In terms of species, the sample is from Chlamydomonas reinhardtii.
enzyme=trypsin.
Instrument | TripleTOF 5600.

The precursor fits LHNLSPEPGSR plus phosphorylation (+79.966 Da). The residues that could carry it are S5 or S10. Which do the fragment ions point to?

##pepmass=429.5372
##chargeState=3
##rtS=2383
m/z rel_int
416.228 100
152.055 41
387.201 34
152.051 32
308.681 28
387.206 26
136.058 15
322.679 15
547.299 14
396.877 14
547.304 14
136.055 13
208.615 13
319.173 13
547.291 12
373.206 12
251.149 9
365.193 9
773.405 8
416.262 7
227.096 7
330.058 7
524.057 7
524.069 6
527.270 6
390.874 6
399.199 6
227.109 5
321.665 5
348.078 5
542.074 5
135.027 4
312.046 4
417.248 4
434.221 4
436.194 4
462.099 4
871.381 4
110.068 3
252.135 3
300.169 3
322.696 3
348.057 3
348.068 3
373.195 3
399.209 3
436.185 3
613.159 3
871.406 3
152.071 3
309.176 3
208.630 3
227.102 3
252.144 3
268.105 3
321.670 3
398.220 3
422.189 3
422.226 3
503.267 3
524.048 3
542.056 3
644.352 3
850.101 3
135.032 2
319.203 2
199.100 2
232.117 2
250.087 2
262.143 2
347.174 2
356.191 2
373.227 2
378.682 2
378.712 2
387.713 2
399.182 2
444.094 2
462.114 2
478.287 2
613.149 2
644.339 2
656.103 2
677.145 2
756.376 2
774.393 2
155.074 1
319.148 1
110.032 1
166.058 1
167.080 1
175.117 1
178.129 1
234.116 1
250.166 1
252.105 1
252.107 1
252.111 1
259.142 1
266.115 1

Result: site S5, LHNLS(ph)PEPGSR. What is seen for y4^2+ at 208.615, y3 at 319.173 and y4 at 416.228 fits S5 and does not fit S10.

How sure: firm
Annotation: 110.068 [H immonium]; 175.117 [y1]; 208.615 [y4^2+]; 251.149 [b2]; 319.173 [y3]; 321.665 [y6^2+]; 322.679 [b6-98^2+]; 365.193 [b3]; 387.201 [b7-98^2+]; 396.877 [prec-98^3+]; 398.220 [y4-18]; 399.199 [y4-17]; 416.228 [y4]; 436.185 [b7^2+]; 547.299 [b5-98]; 644.352 [b6-98]; 773.405 [b7-98]; 871.381 [b7]